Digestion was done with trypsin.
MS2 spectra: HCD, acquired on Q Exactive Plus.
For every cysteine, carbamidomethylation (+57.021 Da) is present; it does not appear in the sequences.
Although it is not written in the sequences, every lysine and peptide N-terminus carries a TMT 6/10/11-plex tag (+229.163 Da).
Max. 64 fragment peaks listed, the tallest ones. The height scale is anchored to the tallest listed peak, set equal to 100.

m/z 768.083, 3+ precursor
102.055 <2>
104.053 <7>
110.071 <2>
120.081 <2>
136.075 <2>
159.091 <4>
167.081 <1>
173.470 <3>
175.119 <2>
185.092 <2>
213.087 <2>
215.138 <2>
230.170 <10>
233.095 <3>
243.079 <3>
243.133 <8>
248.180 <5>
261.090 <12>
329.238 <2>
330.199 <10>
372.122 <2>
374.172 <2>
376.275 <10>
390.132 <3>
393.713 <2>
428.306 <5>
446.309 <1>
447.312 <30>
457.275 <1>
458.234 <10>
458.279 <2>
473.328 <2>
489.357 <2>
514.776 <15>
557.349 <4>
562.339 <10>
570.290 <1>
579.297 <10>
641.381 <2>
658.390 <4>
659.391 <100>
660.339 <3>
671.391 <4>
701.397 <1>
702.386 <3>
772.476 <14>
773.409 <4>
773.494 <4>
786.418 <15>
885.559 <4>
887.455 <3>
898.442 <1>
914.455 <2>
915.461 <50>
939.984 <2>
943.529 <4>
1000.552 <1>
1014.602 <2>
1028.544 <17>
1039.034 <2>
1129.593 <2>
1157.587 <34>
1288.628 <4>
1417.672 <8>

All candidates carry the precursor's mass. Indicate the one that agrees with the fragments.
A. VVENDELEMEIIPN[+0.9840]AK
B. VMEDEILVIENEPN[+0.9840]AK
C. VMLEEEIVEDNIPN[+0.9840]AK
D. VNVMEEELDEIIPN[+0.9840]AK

The answer is VVENDELEMEIIPN[+0.9840]AK, option A. Tally of matched b and y ions: 18 for A, 6 for B, 7 for C and 11 for D.

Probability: 0.99
Ion assignments: {"102.055": "immonium E", "104.053": "immonium M", "185.092": "int. PN[+0.9840]-CO", "213.087": "int. PN[+0.9840]", "215.138": "int. EL-CO", "230.170": "tag ion", "233.095": "int. EM-CO", "243.079": "int. EM-H2O", "243.133": "int. EL", "261.090": "int. EM", "329.238": "b1", "330.199": "y4 2+", "372.122": "int. EME-H2O", "374.172": "int. LEM", "376.275": "y1", "390.132": "int. EME", "428.306": "b2", "447.312": "y2", "557.349": "b3", "562.339": "y3", "641.381": "y4-H2O", "659.391": "y4", "671.391": "b4", "772.476": "y5", "786.418": "b5", "885.559": "y6", "898.442": "b6-NH3", "915.461": "b6", "1000.552": "a7", "1014.602": "y7", "1028.544": "b7", "1129.593": "a8", "1157.587": "b8", "1288.628": "b9", "1417.672": "b10"}